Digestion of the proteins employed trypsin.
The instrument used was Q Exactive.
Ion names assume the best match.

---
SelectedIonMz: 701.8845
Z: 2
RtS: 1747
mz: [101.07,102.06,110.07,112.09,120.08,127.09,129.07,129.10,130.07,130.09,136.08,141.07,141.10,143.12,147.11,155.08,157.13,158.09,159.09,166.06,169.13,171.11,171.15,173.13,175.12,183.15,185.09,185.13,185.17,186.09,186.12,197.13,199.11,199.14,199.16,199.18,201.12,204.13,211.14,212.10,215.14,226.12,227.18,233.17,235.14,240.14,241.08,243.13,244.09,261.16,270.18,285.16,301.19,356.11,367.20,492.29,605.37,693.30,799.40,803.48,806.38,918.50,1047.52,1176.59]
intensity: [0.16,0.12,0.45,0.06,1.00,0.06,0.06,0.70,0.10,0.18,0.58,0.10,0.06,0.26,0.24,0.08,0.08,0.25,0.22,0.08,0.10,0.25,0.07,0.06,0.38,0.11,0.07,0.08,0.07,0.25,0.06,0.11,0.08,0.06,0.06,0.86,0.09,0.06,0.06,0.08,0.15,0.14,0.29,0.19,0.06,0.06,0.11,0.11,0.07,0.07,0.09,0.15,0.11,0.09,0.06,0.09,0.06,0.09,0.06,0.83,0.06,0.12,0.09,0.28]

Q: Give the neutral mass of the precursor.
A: That works out to 1401.754 Da: (m/z − 1.00728) × 2.

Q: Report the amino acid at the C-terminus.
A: Arginine, symbol R.

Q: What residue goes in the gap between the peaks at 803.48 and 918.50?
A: The step is 115.02; aspartate (D) has residue mass 115.03 and matches it.

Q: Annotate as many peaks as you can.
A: 102.06 is immonium E; 112.09 is immonium R-NH3; 120.08 is immonium F; 158.09 is y(1)-NH3; 175.12 is y(1); 199.18 is a(2); 227.18 is b(2); 492.29 is y(4); 605.37 is y(5); 803.48 is y(7); 918.50 is y(8); 1176.59 is y(10)

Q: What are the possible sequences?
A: LIEEDPTLAFVR (99%)

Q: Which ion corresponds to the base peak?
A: The peak at m/z 120.08 is the ion immonium F, which here means the immonium ion of phenylalanine.

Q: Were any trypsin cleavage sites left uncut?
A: No site was missed.

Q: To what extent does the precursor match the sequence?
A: m/z calculated: 701.8825. Resulting error: +2.9 ppm.

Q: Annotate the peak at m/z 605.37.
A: That's y(5) at m/z 605.37, in other words the last 5 residues (LAFVR), charge 1+.